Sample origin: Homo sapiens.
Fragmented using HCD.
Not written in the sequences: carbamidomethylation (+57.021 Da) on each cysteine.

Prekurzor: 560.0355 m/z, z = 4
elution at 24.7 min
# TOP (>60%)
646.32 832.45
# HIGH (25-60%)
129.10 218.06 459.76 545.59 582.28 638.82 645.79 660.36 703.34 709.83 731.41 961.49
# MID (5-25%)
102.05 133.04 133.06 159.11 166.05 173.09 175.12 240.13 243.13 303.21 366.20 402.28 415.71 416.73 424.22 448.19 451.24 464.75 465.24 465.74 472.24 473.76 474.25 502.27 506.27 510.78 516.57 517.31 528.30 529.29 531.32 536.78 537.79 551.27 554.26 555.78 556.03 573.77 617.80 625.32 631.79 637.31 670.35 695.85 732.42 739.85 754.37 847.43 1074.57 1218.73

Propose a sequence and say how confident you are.
KKKMEDSVGCLETAEEVKR
Conf.: very high, 99%

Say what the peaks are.
175.12 = y1 | 303.21 = y2 | 402.28 = y3 | 531.32 = y4 | 660.36 = y5 | 731.41 = y6 | 366.20 = y6^2 | 832.45 = y7 | 416.73 = y7^2 | 961.49 = y8 | 1074.57 = y9 | 537.79 = y9^2 | 617.80 = y10^2 | 646.32 = y11^2 | 695.85 = y12^2 | 129.10 = b2^2 | 847.43 = b7 | 424.22 = b7^2 | 473.76 = b8^2 | 502.27 = b9^2 | 582.28 = b10^2 | 638.82 = b11^2 | 703.34 = b12^2 | 472.24 = y8-H2O^2 | 637.31 = y11-H2O^2 | 415.71 = b7-NH3^2 | 464.75 = b8-H2O^2 | 465.24 = b8-NH3^2 | 573.77 = b10-NH3^2 | 555.78 = p-NH3^4 | 173.09 = internal-TA | 218.06 = internal-GC | 243.13 = internal-LE | 102.05 = immonium E | 133.04 = immonium C(cam) | 556.03 = p-NH3^4 13C

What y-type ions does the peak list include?
y1, y2, y3, y4, y5, y6, y7, y8, y9, y10, y11 and y12.